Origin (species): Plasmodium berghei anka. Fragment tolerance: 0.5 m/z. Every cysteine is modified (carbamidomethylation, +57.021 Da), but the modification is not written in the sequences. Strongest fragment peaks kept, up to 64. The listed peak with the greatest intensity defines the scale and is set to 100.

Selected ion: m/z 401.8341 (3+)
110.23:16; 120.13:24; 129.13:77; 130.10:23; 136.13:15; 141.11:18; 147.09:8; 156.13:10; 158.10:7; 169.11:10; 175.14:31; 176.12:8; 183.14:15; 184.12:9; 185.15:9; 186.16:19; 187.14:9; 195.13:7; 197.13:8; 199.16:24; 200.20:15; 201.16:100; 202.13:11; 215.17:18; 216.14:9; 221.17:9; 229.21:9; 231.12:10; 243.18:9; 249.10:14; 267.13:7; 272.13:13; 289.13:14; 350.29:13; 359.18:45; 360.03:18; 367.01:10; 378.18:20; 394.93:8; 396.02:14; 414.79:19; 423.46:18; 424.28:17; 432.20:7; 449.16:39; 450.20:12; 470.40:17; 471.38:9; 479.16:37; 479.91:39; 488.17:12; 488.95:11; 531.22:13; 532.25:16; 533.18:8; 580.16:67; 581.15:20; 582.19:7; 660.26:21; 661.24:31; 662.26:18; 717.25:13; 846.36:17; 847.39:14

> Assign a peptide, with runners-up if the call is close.
* DLEEHMCNR 99%

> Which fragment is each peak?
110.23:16 imm. H; 120.13:24 ?; 129.13:77 ?; 130.10:23 ?; 136.13:15 ?; 141.11:18 ?; 147.09:8 ?; 156.13:10 ?; 158.10:7 y1-17; 169.11:10 ?; 175.14:31 y1; 176.12:8 ?; 183.14:15 ?; 184.12:9 ?; 185.15:9 ?; 186.16:19 ?; 187.14:9 ?; 195.13:7 ?; 197.13:8 ?; 199.16:24 ?; 200.20:15 ?; 201.16:100 a2; 202.13:11 ?; 215.17:18 ?; 216.14:9 ?; 221.17:9 ?; 229.21:9 b2; 231.12:10 ?; 243.18:9 ?; 249.10:14 ?; 267.13:7 ?; 272.13:13 y2-17; 289.13:14 y2; 350.29:13 ?; 359.18:45 y5^2; 360.03:18 ?; 367.01:10 ?; 378.18:20 b6^2; 394.93:8 ?; 396.02:14 p-18^3; 414.79:19 ?; 423.46:18 ?; 424.28:17 ?; 432.20:7 y3-17; 449.16:39 y3; 450.20:12 y3 isotope; 470.40:17 ?; 471.38:9 ?; 479.16:37 ?; 479.91:39 ?; 488.17:12 y7^2; 488.95:11 ?; 531.22:13 ?; 532.25:16 ?; 533.18:8 ?; 580.16:67 y4; 581.15:20 y4 isotope; 582.19:7 ?; 660.26:21 ?; 661.24:31 ?; 662.26:18 ?; 717.25:13 y5; 846.36:17 y6; 847.39:14 ?

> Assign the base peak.
The peak at m/z 201.16 is a2: the first 2 residues (DL), charge 1+, minus CO.

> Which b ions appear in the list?
b2 and b6.